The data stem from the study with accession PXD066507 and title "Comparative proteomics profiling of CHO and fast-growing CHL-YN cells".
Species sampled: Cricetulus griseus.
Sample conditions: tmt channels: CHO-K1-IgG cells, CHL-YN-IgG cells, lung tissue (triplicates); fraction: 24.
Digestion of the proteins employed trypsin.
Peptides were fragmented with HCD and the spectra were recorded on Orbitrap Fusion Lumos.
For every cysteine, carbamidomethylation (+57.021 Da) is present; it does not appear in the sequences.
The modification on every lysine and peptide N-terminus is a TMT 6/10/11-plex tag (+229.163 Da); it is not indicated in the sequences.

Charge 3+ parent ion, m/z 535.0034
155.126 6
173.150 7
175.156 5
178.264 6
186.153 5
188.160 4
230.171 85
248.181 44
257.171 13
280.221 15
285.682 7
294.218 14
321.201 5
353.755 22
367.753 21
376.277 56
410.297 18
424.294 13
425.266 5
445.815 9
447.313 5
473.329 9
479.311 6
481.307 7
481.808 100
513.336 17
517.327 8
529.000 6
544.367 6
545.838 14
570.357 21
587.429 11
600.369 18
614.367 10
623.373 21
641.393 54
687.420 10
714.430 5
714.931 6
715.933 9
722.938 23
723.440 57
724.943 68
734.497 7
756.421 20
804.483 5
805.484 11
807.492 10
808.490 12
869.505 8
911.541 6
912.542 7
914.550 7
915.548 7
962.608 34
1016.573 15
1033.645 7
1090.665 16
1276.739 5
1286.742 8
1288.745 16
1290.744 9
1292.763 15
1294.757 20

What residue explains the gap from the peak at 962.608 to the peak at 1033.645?
Spacing 71.037 -> alanine (A), residue mass 71.037.

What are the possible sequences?
KFLDAGHK (99%)

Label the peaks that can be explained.
- 481.808: b4^2+
- 230.171: cleaved tag
- 376.277: y1
- 641.393: y4
- 962.608: b4
- 367.753: b2^2+
- 570.357: y3
- 756.421: y5
- 513.336: y2
- 1090.665: b6
- 1016.573: y7
- 545.838: b6^2+
- 294.218: b1^2+
- 257.171: y2^2+
- 424.294: b3^2+
- 587.429: b1
- 614.367: b7^2+
- 517.327: b5^2+
- 869.505: y6
- 1033.645: b5
- 285.682: y3^2+
- 734.497: b2
- 529.000: precursor-H2O^3+
- 321.201: y4^2+

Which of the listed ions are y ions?
y1, y2, y3, y4, y5, y6 and y7.